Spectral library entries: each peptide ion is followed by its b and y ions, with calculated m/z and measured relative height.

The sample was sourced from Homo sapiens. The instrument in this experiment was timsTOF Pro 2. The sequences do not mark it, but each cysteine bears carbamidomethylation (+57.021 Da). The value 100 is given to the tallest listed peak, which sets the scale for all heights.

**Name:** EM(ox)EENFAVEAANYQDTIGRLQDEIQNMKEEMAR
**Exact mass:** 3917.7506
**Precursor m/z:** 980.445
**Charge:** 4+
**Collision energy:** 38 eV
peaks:
277.085 54 = b2
406.128 31 = b3
447.712 69 = y7++
504.734 39 = y8++
535.170 37 = b4
568.763 81 = y9++
625.305 55 = y10++
635.282 76 = y5
649.213 87 = b5
689.826 70 = y11++
796.282 46 = b6
867.319 16 = b7
966.387 16 = b8
974.472 55 = y16++
1095.430 58 = b9
1271.064 15 = b22++
1284.613 21 = y21++
1341.634 73 = y22++
1378.645 100 = y11
1477.193 69 = y25++
1526.727 18 = y26++
1562.245 21 = y27++
$$$$

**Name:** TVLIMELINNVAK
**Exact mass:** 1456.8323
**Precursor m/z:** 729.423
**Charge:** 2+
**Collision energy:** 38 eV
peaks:
201.123 22 = b2
218.150 3 = y2
314.207 100 = b3
317.218 7 = y3
427.292 17 = b4
431.261 18 = y4
545.304 53 = y5
558.332 5 = b5
658.388 46 = y6
687.375 9 = b6
771.472 41 = y7
800.459 4 = b7
900.515 46 = y8
913.543 3 = b8
1027.586 1 = b9
1031.555 71 = y9
1141.629 2 = b10
1144.639 32 = y10
1240.697 3 = b11
1257.724 41 = y11
1356.792 1 = y12
$$$$

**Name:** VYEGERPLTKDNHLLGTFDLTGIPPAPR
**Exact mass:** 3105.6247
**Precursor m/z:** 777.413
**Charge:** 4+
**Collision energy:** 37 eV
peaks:
220.634 14 = y4++
269.161 37 = y5++
272.172 17 = y2
343.209 10 = y3
392.182 2 = b3
440.262 44 = y4
537.314 100 = y5
650.398 11 = y6
707.420 22 = y7
734.347 2 = b6
808.468 20 = y8
826.923 14 = b14++
883.465 4 = b15++
921.552 9 = y9
944.484 8 = b8
962.500 5 = b17++
1036.034 9 = b18++
1036.579 3 = y10
1093.547 3 = b19++
1150.089 11 = b20++
1200.613 2 = b21++
1229.124 8 = b22++
1285.666 5 = b23++
1288.653 11 = b11
$$$$

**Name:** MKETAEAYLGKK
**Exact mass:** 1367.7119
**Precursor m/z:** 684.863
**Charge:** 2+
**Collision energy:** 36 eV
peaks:
260.143 18 = b2
332.229 24 = y3
389.185 75 = b3
445.313 76 = y4
490.233 36 = b4
561.270 24 = b5
608.377 36 = y5
679.414 53 = y6
761.350 9 = b7
808.456 24 = y7
879.493 10 = y8
924.413 28 = b8
980.541 16 = y9
1037.497 19 = b9
1094.519 36 = b10
1109.584 100 = y10
1237.679 10 = y11
$$$$

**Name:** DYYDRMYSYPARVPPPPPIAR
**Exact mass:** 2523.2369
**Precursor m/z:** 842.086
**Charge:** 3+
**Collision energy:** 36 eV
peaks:
553.346 40 = y5
650.398 60 = y6
713.293 21 = b11++
715.917 75 = y13++
747.451 43 = y7
791.343 81 = b12++
840.877 49 = b13++
844.504 23 = y8
889.404 19 = b14++
937.930 100 = b15++
943.572 68 = y9
1140.051 79 = b19++
1175.570 81 = b20++
1257.488 40 = b9
$$$$

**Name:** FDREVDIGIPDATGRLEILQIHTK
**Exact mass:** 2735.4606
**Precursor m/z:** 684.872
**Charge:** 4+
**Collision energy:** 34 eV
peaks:
248.160 18 = y2
381.674 33 = b6++
385.219 39 = y3
498.303 8 = y4
626.362 41 = y5
654.393 26 = y11++
704.917 23 = y12++
739.446 8 = y6
740.436 100 = y13++
762.342 16 = b6
797.949 35 = y14++
846.476 45 = y15++
852.530 8 = y7
875.426 8 = b7
932.447 52 = b8
999.518 36 = b18++
1045.531 41 = b9
1045.584 16 = y19++
1307.779 9 = y11
1479.864 8 = y13
$$$$

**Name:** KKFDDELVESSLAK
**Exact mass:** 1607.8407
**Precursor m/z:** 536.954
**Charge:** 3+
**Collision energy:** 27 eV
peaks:
331.234 43 = y3
367.208 36 = y7++
382.185 69 = b6++
418.266 17 = y4
438.727 84 = b7++
488.261 84 = b8++
488.271 74 = y9++
505.298 69 = y5
634.320 21 = b5
634.341 17 = y6
733.409 100 = y7
763.362 47 = b6
846.493 84 = y8
876.446 43 = b7
975.515 40 = b8
975.536 19 = y9
$$$$

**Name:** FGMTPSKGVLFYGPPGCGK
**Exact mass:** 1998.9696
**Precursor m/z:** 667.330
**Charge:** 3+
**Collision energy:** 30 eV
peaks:
308.150 59 = y6++
336.138 23 = b3
336.660 21 = y7++
364.165 25 = y3
403.697 22 = b8++
418.192 39 = y8++
421.186 43 = y4
437.185 22 = b4
453.231 22 = b9++
509.773 61 = b10++
518.239 62 = y5
534.238 19 = b5
583.307 21 = b11++
615.292 100 = y6
672.313 46 = y7
749.365 10 = b7
806.387 10 = b8
835.377 83 = y8
898.447 42 = y17++
905.455 22 = b9
982.445 32 = y9
1018.539 65 = b10
1095.529 23 = y10
1165.607 35 = b11
1251.619 11 = y12
1328.671 27 = b12
1385.692 27 = b13
$$$$

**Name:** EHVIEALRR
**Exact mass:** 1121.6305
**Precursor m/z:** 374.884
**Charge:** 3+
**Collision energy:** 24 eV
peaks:
258.174 100 = y4++
267.109 45 = b2
322.696 27 = y5++
366.177 49 = b3
379.238 72 = y6++
428.772 66 = y7++
444.304 30 = y3
479.261 42 = b4
497.301 13 = y8++
515.341 27 = y4
644.384 34 = y5
757.468 29 = y6
$$$$

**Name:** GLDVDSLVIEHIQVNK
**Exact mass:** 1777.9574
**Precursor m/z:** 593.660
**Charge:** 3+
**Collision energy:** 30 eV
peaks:
286.140 44 = b3
360.224 65 = y3
488.283 76 = y4
490.780 100 = y8++
540.314 50 = y9++
596.856 30 = y10++
601.367 51 = y5
640.372 26 = y11++
697.886 32 = y12++
700.351 54 = b7
738.426 12 = y6
747.420 25 = y13++
804.933 25 = y14++
867.468 38 = y7
980.552 46 = y8
1079.621 30 = y9
1279.737 14 = y11
$$$$

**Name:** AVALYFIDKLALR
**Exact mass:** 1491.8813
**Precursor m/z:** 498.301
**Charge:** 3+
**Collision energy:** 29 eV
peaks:
414.769 96 = y7++
472.324 22 = y4
488.303 94 = y8++
600.419 100 = y5
626.377 53 = y10++
715.446 98 = y6
828.530 100 = y7
975.599 20 = y8
1138.662 24 = y9
$$$$

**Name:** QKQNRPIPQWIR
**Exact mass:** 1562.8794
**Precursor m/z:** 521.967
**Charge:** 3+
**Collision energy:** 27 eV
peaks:
257.161 20 = b2
288.203 21 = y2
350.200 73 = y5++
385.219 50 = b3
474.282 58 = y3
481.780 43 = b8++
533.319 43 = y8++
590.341 65 = y9++
602.341 100 = y4
654.370 78 = y10++
695.391 35 = b11++
699.394 73 = y5
718.418 26 = y11++
909.531 65 = y7
$$$$

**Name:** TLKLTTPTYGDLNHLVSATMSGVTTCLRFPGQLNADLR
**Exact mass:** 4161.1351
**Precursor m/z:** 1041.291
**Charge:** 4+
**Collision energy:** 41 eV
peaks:
456.318 91 = b4
557.366 100 = b5
658.413 91 = b6
834.951 72 = b15++
884.486 39 = b16++
983.527 50 = y9
1068.538 55 = y19++
1154.580 47 = y21++
1198.096 62 = y22++
1247.631 53 = y23++
$$$$

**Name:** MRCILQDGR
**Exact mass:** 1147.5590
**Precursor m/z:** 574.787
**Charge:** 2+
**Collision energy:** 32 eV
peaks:
232.140 74 = y2
347.167 63 = y3
448.180 100 = b3
475.226 72 = y4
561.264 57 = b4
588.310 70 = y5
674.348 22 = b5
701.394 70 = y6
802.406 46 = b6
861.425 63 = y7
917.433 78 = b7
974.455 52 = b8
$$$$